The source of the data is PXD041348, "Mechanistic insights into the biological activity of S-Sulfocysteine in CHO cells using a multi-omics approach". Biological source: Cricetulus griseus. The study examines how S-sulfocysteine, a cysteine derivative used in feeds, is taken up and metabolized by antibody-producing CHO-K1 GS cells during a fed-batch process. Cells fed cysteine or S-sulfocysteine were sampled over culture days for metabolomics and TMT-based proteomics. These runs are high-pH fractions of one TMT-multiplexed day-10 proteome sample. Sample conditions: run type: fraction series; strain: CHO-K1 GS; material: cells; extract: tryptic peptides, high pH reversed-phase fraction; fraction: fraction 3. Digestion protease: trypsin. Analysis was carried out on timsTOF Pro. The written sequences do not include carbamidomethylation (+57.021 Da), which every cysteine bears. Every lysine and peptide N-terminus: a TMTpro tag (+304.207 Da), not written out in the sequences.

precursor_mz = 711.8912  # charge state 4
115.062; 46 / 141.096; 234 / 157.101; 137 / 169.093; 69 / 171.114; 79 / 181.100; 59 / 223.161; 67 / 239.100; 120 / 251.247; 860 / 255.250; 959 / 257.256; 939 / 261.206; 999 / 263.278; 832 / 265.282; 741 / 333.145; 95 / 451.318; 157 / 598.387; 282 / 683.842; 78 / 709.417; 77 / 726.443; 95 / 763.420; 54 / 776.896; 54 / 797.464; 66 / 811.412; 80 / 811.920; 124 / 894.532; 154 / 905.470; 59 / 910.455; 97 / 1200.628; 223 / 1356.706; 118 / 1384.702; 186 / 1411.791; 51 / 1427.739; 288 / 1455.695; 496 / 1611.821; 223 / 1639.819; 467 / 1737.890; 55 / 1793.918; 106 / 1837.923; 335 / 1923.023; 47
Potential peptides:
#1 EASRPPEEPSAPSPTLPAQFK (0.90)
Precursor error: +1.5 ppm
Precursor neutral mass: 2843.536 Da
Fragment assignments: 451.318 y1+, 598.387 y2+, 683.842 b10-H2O++, 709.417 y3-NH3+, 726.443 y3+, 776.896 b12++, 811.412 b13-H2O++, 811.920 b13-H2O++ isotope, 894.532 y5+, 910.455 b15-H2O++, 1200.628 b8+, 1356.706 a10+, 1384.702 b10+, 1611.821 a13+, 1639.819 b13+, 1837.923 b15+